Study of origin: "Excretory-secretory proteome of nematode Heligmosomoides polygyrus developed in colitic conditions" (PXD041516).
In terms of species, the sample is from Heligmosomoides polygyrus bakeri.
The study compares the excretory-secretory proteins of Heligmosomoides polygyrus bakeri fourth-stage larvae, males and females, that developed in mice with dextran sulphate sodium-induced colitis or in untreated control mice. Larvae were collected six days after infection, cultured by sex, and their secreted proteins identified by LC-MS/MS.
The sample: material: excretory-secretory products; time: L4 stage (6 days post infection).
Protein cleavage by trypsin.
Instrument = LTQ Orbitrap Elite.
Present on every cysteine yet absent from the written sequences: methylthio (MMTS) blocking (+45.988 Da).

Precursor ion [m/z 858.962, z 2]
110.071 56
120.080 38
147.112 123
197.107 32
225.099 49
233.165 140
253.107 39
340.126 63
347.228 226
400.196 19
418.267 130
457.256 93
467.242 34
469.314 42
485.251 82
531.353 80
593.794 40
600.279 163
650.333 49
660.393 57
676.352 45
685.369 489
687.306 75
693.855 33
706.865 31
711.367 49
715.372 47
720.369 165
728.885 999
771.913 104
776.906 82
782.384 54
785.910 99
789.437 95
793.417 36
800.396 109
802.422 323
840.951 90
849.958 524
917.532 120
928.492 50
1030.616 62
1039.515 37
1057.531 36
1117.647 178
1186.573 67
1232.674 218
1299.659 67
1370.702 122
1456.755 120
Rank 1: LFSHDSLKEELASLK
Probability: 80%
Other contenders: LFSHDSLKEELASIK 20%
Identified fragments under the best match:
  110.07 immonium H
  120.08 immonium F
  147.11 y1
  225.10 SH internal
  233.17 a2
  340.13 SHD internal
  347.23 y3
  418.27 y4
  457.26 a4
  467.24 b4-18
  485.25 b4
  531.35 y5
  593.79 b10^2
  600.28 b5
  650.33 b11^2
  660.39 y6
  685.37 y12^2
  687.31 b6
  720.37 b13-18^2
  728.89 y13^2
  776.91 b14-18^2
  782.38 b7-18
  785.91 b14^2
  789.44 y7
  793.42 y14-18^2
  800.40 b7
  802.42 y14^2
  849.96 prec-18^2
  917.53 y8
  928.49 b8
  1030.62 y9
  1039.52 b9-18
  1057.53 b9
  1117.65 y10
  1186.57 b10
  1232.67 y11
  1299.66 b11
  1370.70 b12
  1456.76 y13